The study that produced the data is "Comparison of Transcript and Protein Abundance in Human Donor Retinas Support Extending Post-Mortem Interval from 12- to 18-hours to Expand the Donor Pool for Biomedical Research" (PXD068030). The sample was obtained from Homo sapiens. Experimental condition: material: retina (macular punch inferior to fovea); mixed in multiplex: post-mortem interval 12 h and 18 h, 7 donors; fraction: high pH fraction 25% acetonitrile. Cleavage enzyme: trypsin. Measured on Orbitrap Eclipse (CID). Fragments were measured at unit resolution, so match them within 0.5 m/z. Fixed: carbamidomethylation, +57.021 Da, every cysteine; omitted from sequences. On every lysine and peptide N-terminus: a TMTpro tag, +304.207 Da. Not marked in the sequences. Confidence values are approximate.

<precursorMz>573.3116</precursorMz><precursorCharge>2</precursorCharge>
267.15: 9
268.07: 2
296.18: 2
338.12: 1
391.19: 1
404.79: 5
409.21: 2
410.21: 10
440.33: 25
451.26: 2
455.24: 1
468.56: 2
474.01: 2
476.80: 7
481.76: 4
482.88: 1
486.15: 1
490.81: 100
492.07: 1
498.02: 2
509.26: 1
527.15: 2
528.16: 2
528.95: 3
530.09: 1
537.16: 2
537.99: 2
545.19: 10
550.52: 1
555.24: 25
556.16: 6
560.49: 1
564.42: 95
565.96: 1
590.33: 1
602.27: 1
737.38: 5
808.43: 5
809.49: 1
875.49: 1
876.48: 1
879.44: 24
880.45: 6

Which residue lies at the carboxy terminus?
It is phenylalanine (F).

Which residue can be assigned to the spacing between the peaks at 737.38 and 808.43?
Gap 71.05: alanine (A), residue mass 71.04.

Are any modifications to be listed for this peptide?
No, none to report.

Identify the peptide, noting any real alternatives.
GDLFAATF (high)

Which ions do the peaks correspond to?
564.42  parent-H2O^2
879.44  b6
267.15  y2
880.45  b6 13C
808.43  b5
737.38  b4
809.49  b5 13C

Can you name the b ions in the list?
b4, b5 and b6.

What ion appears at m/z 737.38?
Ion: b4. m/z: 737.38. Corresponds to the first 4 residues (GDLF), charge 1+.

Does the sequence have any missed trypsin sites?
None.

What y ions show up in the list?
y2.